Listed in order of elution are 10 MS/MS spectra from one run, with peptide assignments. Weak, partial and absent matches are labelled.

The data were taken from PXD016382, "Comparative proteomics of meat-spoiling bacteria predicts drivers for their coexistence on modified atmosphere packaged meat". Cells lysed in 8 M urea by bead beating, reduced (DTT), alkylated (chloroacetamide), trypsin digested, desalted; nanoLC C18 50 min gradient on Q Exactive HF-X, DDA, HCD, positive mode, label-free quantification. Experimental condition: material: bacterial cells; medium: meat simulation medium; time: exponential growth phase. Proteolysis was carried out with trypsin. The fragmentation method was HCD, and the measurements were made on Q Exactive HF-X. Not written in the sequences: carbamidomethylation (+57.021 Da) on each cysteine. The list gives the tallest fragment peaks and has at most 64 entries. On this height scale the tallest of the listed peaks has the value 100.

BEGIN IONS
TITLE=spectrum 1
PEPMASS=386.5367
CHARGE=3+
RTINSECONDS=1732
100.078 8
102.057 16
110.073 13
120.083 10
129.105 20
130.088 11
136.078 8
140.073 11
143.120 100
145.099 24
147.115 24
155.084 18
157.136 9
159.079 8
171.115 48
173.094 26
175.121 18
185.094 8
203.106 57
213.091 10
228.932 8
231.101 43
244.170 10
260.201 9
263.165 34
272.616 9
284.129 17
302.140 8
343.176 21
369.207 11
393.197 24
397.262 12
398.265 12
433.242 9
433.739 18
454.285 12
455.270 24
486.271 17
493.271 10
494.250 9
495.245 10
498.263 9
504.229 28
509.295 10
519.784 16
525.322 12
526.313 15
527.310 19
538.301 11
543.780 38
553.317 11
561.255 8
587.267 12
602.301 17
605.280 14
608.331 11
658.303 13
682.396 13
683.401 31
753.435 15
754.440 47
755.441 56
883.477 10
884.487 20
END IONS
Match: ADRPITE[Dehydrated]SMR
How sure: long shot
Lower-ranked matches: ADRPIT[Dehydrated]ESMR, long shot
Localization is not certain.
Ions assigned, taking the likeliest candidate:
159.079: a2
175.121: y1
343.176: b3
393.197: y3
504.229: y4
525.322: a5
543.780: y9(2+)
553.317: b5
587.267: y5-18
605.280: y5

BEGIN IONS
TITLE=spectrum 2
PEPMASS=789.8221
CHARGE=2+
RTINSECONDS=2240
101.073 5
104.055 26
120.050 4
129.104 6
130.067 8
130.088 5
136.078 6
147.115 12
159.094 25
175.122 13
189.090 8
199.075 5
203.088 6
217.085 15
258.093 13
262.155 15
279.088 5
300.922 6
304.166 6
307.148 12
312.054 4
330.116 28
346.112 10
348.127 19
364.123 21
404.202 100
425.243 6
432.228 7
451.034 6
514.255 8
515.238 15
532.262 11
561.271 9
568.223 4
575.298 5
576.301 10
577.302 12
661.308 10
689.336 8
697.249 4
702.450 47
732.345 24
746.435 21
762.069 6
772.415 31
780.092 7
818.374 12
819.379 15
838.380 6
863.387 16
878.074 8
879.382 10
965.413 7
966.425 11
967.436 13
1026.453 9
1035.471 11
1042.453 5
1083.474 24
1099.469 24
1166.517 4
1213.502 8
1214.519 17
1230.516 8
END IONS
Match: DTM[Oxidation]MGYMAEQPCK as its M+1 isotope
How sure: likely
Lower-ranked matches: DTMM[Oxidation]GYMAEQPCK as its M+1 isotope, long shot; DTMMGYM[Oxidation]AEQPCK as its M+1 isotope, long shot
Localization is not certain.
From protein: UvrABC system protein A (uvrA, A0A2X0SCH9); Residues: 396-408; Organism: Brochothrix thermosphacta
Ions assigned, taking the likeliest candidate:
101.073: Imm-Q
104.055: Imm-M
129.104: y1-18
130.088: y1-17
136.078: Imm-Y
147.115: y1
189.090: a2
199.075: b2-18
203.088: int MA
217.085: b2
258.093: int PC
279.088: int M[Oxidation]M
307.148: y2
346.112: b3-18
364.123: b3
404.202: y3
514.255: y4-18
515.238: y4-17
532.262: y4
661.308: y5
697.249: b6-18
732.345: y6
863.387: y7
1026.453: y8
1083.474: y9
1214.519: y10

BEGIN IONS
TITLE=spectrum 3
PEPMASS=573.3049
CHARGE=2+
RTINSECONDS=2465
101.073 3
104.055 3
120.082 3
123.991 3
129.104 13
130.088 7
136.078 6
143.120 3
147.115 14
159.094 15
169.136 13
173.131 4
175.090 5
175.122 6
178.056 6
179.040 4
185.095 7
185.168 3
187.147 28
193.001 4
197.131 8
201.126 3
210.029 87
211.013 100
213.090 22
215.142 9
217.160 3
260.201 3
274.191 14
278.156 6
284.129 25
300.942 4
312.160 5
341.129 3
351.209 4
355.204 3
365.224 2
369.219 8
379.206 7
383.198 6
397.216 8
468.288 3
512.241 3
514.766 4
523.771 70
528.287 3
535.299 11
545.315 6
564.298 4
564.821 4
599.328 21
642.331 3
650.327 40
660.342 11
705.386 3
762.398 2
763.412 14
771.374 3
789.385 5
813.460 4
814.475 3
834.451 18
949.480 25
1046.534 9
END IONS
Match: VPDAIN[Deamidated]GVTMK
How sure: near certain
Lower-ranked matches: n/a
PTMs: deamidation on N6; Theoretical neutral mass: 1144.5798 Da; Precursor error: +13.5 ppm; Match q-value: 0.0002; From protein: Penicillin-binding transpeptidase domain-containing protein (CNY62_03105, A0A1D2LX13); Residues: 247-257; Organism: Brochothrix thermosphacta; Order not fixed by the main ion series: G7-V8
Ions assigned:
104.055: Imm-M
129.104: y1-18
130.088: y1-17
147.115: y1
169.136: a2
197.131: b2
278.156: y2
284.129: int PDA
312.160: b3
355.204: a4
379.206: y3
383.198: b4
397.216: int PDAI
512.241: int PDAIN[Deamidated]
514.766: y10-18(2+)
523.771: y10(2+)
535.299: y5
564.298: prec-18(2+)
650.327: y6
763.412: y7
834.451: y8
949.480: y9
1046.534: y10

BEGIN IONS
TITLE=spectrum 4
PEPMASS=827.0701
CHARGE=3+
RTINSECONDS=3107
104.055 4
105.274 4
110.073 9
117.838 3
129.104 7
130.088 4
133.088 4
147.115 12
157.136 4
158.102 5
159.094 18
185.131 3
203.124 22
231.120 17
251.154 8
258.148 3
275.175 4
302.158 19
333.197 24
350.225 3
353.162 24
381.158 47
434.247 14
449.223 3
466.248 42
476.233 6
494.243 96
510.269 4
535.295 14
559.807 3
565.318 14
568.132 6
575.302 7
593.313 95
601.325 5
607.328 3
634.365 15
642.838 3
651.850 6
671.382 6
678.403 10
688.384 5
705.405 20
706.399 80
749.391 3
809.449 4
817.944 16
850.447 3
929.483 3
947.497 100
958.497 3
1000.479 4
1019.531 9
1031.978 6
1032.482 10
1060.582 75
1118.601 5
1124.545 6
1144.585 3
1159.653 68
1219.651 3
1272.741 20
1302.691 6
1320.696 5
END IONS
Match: MVALGEM[Oxidation]GLDYHWDTAPEAVQK as its M+2 isotope
How sure: very likely
Lower-ranked matches: n/a
PTMs: oxidation on M7; Theoretical neutral mass: 2476.1403 Da; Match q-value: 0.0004; Order not fixed by the main ion series: M1-V2, G5-H12, D14-A16, P17-V20
Ions assigned:
104.055: Imm-M
110.073: Imm-H
129.104: y1-18
130.088: y1-17
147.115: y1
159.094: Imm-W
203.124: a2
231.120: b2
258.148: y2-17
275.175: y2
302.158: b3
671.382: y6
958.497: y9
1031.978: y18(2+)
1032.482: y18(2+) isotope
1144.585: y10

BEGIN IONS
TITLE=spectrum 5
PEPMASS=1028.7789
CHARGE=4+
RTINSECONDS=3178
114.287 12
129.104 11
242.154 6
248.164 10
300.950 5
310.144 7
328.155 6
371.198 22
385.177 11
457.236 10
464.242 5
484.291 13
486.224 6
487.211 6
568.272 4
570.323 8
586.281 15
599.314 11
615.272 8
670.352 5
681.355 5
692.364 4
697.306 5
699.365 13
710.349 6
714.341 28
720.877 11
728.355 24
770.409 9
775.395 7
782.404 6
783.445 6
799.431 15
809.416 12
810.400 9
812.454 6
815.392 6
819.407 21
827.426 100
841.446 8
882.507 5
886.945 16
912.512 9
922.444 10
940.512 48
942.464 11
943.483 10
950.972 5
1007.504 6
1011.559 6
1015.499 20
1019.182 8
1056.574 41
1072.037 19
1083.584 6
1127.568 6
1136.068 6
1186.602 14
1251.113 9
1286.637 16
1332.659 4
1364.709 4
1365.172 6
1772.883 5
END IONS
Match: KLPMSM[Oxidation]APALPTEGVAETQLEQPTEITSHSVEEVTDTK as its M+1 isotope
How sure: toss-up
Lower-ranked matches: KLPM[Oxidation]SMAPALPTEGVAETQLEQPTEITSHSVEEVTDTK as its M+1 isotope, long shot
Localization is not certain.
From protein: DUF1027 domain-containing protein (BTBSAS_10106, A0A1D2LL36); Residues: 88-125; Organism: Brochothrix thermosphacta
Ions assigned, taking the likeliest candidate:
129.104: y1-18
248.164: y2
310.144: int PTE-18
328.155: int PTE
371.198: int QLE
385.177: int PTEG
457.236: int VEEV
464.242: y4
692.364: b13(2+)
720.877: b14(2+)
770.409: b15(2+)
775.395: b7
886.945: y16(2+)
942.464: y17-17(2+)
943.483: b9
950.972: y17(2+)
1007.504: y9
1015.499: y18(2+)
1019.182: y28(3+)
1056.574: b10
1072.037: y19(2+)
1136.068: y20(2+)
1186.602: y21(2+)
1251.113: y22(2+)
1286.637: y23(2+)
1332.659: y12
1772.883: y16

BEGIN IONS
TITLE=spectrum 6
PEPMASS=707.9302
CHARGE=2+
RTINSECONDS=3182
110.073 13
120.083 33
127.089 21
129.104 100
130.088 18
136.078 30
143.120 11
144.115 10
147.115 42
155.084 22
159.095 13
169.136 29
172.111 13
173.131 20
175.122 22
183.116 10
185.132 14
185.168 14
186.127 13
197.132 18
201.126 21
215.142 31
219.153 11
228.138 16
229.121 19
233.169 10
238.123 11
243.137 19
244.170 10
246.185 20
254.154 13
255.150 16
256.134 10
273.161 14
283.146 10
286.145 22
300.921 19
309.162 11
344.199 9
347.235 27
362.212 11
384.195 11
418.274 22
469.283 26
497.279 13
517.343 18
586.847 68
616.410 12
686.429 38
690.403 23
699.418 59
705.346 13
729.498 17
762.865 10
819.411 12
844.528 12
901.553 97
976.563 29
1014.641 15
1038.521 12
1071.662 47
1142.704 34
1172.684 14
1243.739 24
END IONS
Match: [Carbamyl]-KTAGIGDIVVATVK
How sure: very likely
Lower-ranked matches: n/a
PTMs: carbamylation on the N-terminus; Theoretical neutral mass: 1413.8191 Da; Precursor error: +18.9 ppm; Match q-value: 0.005; From protein: Large ribosomal subunit protein uL14 (rplNA, A0A1D2JVB3); Residues: 31-44; Organism: Brochothrix thermosphacta; Order not fixed by the main ion series: none
Ions assigned:
129.104: y1-18
130.088: y1-17
144.115: a1
147.115: y1
172.111: b1
228.138: int GIG
246.185: y2
255.150: b2-18
256.134: b2-17
273.161: b2
286.145: int IGD
344.199: b3
347.235: y3
384.195: b4-17
418.274: y4
497.279: b5-17
517.343: y5
616.410: y6
699.418: prec-17(2+)
729.498: y7
844.528: y8
901.553: y9
1014.641: y10
1071.662: y11
1142.704: y12
1243.739: y13

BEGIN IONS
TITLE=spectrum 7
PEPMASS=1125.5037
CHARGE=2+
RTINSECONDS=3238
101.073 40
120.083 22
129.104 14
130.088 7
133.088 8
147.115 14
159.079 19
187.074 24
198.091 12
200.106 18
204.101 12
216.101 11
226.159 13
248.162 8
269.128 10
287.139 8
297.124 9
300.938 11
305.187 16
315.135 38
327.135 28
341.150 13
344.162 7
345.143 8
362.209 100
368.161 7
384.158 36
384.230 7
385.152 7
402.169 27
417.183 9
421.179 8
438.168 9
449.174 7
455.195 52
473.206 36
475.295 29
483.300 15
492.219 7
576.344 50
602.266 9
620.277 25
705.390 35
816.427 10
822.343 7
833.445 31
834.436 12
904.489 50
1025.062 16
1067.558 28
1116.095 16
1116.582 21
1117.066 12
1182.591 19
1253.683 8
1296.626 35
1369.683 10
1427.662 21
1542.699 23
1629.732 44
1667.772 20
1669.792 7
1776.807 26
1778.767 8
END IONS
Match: DAQSAFSDMNDYAQETIGGTK as its M+1 isotope
How sure: near certain
Lower-ranked matches: n/a
PTMs: none; Theoretical neutral mass: 2247.9590 Da; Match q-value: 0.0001; Order not fixed by the main ion series: D1-A2
Ions assigned:
101.073: Imm-Q
120.083: Imm-F
129.104: y1-18
130.088: y1-17
147.115: y1
159.079: a2
187.074: b2
198.091: int QS-18
200.106: int AQ
216.101: int QS
248.162: y2
287.139: a3
297.124: b3-18
305.187: y3
315.135: b3
362.209: y4
384.158: b4-18
402.169: b4
421.179: int AFSD
455.195: b5-18
473.206: b5
475.295: y5
492.219: int YAQE
576.344: y6
602.266: b6-18
620.277: b6
705.390: y7
816.427: y8-17
822.343: b8
833.445: y8
904.489: y9
1067.558: y10
1182.591: y11
1296.626: y12
1427.662: y13
1542.699: y14
1629.732: y15
1776.807: y16

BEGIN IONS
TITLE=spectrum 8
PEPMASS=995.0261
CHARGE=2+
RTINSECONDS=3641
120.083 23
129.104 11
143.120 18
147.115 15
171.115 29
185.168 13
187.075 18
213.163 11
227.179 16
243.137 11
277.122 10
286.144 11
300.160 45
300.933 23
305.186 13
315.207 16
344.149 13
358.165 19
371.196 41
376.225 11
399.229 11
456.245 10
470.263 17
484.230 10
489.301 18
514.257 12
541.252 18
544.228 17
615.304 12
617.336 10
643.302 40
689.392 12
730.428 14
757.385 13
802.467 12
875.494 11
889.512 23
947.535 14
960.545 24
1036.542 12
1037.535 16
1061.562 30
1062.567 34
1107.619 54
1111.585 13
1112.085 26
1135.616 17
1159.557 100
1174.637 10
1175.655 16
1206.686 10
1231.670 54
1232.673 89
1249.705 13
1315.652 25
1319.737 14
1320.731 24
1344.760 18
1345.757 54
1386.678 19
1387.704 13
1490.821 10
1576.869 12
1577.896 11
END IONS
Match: GEIEDVIGLDASEAVLASAK as its M+2 isotope
How sure: very likely
Lower-ranked matches: n/a
PTMs: none; Theoretical neutral mass: 1986.0157 Da; Order not fixed by the main ion series: G1-E2, E4-D5, D10-A11, S12-L16, S18-A19
Ions assigned:
129.104: y1-18
147.115: y1
187.075: b2
286.144: int GLD
300.160: b3
305.186: y3
344.149: int EDV
358.165: int IED
376.225: y4
399.229: int IGLD
544.228: b5
615.304: a6
643.302: b6
875.494: y9
1061.562: y11
1062.567: y11 isotope
1174.637: y12
1231.670: y13
1232.673: y13 isotope
1344.760: y14
1345.757: y14 isotope

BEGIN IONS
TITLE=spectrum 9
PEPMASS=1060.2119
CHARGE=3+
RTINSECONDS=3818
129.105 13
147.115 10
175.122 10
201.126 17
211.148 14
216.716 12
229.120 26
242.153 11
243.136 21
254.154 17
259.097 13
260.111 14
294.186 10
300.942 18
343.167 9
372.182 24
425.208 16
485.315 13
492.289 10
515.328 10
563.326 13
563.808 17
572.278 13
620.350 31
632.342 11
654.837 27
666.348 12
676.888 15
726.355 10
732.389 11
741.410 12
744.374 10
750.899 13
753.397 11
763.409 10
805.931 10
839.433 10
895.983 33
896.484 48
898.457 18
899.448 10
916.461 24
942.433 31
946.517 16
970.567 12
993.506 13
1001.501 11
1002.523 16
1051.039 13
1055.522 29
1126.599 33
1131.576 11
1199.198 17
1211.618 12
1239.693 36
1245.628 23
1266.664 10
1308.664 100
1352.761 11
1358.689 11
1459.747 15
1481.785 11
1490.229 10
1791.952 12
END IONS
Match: VSQTHLSYPLIIEEMQPGVIFEDEQFK as its M+1 isotope
How sure: very likely
Lower-ranked matches: VSQTHLSYPLIIEEMQ[Deamidated]PGVIFEDEQFK, long shot
Deamidation and a 13C precursor both add about 1 Da.
PTMs: none; Theoretical neutral mass: 3176.5740 Da; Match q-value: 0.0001; From protein: Ribonuclease Z (rnz, A0A1D2LRT5); Residues: 106-132; Organism: Brochothrix thermosphacta; Order not fixed by the main ion series: V1-L6, P9-L10, M15-Q16, G18-V19, F21-Q25
Ions assigned, taking the likeliest candidate:
129.105: y1-18
147.115: y1
201.126: int LS
211.148: int PL
243.136: int IE
254.154: int PGV
259.097: int EE
260.111: int MQ
294.186: y2
372.182: int IEE
563.808: b10(2+)
620.350: b11(2+)
654.837: y11(2+)
666.348: b6
676.888: b12(2+)
732.389: b13-18(2+)
741.410: b13(2+)
753.397: b7
805.931: b14(2+)
898.457: b8-18
899.448: b8-17
916.461: b8
942.433: y7
1055.522: y8
1126.599: b10
1131.576: y19(2+)
1211.618: y10
1239.693: b11
1308.664: y11
1352.761: b12
1481.785: b13

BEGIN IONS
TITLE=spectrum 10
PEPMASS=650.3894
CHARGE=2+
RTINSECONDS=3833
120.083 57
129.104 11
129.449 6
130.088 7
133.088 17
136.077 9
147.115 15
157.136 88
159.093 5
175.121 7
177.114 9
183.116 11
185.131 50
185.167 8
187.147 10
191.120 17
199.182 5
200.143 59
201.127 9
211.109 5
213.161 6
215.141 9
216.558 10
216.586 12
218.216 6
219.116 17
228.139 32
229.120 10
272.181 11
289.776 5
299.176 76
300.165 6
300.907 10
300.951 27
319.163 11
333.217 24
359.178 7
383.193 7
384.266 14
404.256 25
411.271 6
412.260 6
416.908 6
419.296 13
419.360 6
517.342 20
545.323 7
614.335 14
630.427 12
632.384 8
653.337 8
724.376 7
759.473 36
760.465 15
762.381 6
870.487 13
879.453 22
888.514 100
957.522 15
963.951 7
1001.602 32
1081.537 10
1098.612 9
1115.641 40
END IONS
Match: unassigned